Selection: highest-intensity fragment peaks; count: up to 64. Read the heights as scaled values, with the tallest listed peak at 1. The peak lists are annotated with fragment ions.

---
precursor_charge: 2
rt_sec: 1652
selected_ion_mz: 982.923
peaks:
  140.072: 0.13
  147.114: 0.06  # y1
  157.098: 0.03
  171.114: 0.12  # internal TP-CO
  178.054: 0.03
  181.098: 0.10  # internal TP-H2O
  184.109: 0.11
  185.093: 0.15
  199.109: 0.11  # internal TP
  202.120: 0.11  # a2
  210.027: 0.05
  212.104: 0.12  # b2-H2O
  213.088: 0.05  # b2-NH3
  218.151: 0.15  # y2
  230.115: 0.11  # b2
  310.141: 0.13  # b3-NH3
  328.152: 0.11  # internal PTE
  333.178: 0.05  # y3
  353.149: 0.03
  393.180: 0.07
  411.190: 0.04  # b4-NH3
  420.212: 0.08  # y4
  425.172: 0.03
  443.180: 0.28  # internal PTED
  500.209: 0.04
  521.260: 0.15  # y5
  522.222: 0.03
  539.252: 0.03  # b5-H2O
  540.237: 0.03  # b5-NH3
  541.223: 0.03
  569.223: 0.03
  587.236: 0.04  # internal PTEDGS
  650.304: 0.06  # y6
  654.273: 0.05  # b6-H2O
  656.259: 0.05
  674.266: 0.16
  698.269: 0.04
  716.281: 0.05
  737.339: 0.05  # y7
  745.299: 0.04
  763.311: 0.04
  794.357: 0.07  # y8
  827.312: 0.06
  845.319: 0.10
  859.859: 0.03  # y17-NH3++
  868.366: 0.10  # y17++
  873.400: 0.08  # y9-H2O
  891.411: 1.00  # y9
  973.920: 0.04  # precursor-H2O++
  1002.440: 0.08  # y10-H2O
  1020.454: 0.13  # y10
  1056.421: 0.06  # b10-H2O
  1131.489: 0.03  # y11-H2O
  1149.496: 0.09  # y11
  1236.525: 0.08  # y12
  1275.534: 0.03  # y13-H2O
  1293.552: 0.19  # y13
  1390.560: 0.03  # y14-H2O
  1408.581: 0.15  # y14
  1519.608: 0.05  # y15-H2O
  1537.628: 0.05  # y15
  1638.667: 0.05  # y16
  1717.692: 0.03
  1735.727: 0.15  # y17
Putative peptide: QTPTEDGSEEPGSETSDAK (near certain)
Modifications: none
Chemical formula: C77H121N21O39
Theoretical neutral mass: 1963.8131 Da
Explained intensity: 77%
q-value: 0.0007
Protein match: Microtubule-associated protein tau (MAPT, P10636)
Taxon: Homo sapiens
Precursor neutral mass: 1963.831 Da
Peptide ends: one end was not made by the enzyme
Order not fixed by the main ion series: Q1-T2

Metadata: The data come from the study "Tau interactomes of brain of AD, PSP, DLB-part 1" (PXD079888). Sample from Homo sapiens. Experimental condition: material: postmortem brain; clinical group: progressive supranuclear palsy; treatment: pull-down with T18 anti-misfolded tau antibody. Enzyme used for proteolysis: trypsin. Precursors were fragmented using HCD; instrument: Q Exactive.